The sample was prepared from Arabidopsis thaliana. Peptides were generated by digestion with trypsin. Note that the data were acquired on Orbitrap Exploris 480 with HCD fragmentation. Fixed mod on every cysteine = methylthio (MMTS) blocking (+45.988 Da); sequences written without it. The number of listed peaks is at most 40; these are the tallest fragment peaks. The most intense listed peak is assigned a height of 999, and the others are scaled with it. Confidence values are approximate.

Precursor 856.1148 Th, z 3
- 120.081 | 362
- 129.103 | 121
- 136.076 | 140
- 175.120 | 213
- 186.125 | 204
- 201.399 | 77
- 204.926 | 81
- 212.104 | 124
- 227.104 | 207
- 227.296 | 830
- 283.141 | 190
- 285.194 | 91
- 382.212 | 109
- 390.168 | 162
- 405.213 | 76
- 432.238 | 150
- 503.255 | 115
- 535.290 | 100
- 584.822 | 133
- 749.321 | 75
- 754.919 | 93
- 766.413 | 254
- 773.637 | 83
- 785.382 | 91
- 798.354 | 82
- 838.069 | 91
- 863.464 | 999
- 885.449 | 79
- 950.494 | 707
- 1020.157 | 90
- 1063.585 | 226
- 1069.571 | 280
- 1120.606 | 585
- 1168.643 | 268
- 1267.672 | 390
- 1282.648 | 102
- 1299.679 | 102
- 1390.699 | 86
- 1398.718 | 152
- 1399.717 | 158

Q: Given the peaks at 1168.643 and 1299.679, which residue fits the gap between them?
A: It works out to 131.036, which fits methionine (M) (residue mass 131.040).

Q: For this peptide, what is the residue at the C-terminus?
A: R, arginine.

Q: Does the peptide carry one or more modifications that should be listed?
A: No.

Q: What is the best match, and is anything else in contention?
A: GKVPEYLPNAVMFGLSPSEYVLR
Est. probability: 99%
Not ruled out: none close

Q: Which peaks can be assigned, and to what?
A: y1 (175.120), y6 (766.413), y7 (863.464), y7^2 (432.238), y8 (950.494), y9 (1063.585), y10 (1120.606), y11 (1267.672), y12 (1398.718), b2 (186.125), b3 (285.194), b10 (1069.571), b10^2 (535.290), b11 (1168.643), b11^2 (584.822), b12 (1299.679), b12-NH3 (1282.648), int PN (212.104), int PE (227.104), int PNA (283.141), int PNAV (382.212), int PEY (390.168), int FGLS (405.213), int PEYL (503.255), F immonium (120.081), Y immonium (136.076), y12+i (1399.717)